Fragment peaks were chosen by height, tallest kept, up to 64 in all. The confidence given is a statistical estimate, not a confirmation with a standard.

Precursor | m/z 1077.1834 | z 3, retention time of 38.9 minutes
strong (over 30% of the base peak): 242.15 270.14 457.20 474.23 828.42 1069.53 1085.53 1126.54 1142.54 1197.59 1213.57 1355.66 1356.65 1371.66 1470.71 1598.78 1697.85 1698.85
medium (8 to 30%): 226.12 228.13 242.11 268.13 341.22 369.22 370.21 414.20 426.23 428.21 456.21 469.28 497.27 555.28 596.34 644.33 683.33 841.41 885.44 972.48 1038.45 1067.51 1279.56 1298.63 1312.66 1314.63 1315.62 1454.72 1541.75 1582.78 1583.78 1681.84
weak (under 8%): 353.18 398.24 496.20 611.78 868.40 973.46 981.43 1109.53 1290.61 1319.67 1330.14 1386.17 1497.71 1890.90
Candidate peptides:
  GPSGP[Oxidation]P[Oxidation]GPDGNKGEP[Oxidation]GVVGAVGTAGPSGPSGLP[Oxidation]GER | outside chance
  GPSGPP[Oxidation]GP[Oxidation]DGNKGEP[Oxidation]GVVGAVGTAGPSGPSGLP[Oxidation]GER | outside chance
Too few site-determining ions to place the modification firmly.
Matched peaks under the best match: 226.12 (internal-AGP); 228.13 (internal-VGA); 242.11 (b3); 268.13 (internal-P[Oxidation]GP); 270.14 (internal-P[Oxidation]GV); 369.22 (internal-P[Oxidation]GVV); 426.23 (internal-P[Oxidation]GVVG); 428.21 (internal-KGEP[Oxidation]); 456.21 (y4-H2O); 457.20 (y4-NH3); 474.23 (y4); 496.20 (internal-P[Oxidation]P[Oxidation]GPD); 497.27 (internal-P[Oxidation]GVVGA); 644.33 (y6); 828.42 (y8); 868.40 (y9-NH3); 885.44 (y9); 972.48 (y10); 1069.53 (y11); 1109.53 (y12-NH3); 1126.54 (y12); 1197.59 (y13); 1279.56 (b14); 1298.63 (y14); 1315.62 (y29-H2O^2); 1355.66 (y15); 1454.72 (y16); 1582.78 (y18); 1583.78 (y18 M+1); 1681.84 (y19)

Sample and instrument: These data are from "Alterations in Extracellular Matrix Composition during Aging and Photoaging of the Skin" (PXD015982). In terms of species, the sample is from Homo sapiens. Sample details: material: skin, hip; extract: insoluble ECM fraction (CNBr digest). Proteins were cut into peptides with trypsin. Source instrument: LTQ Orbitrap Velos.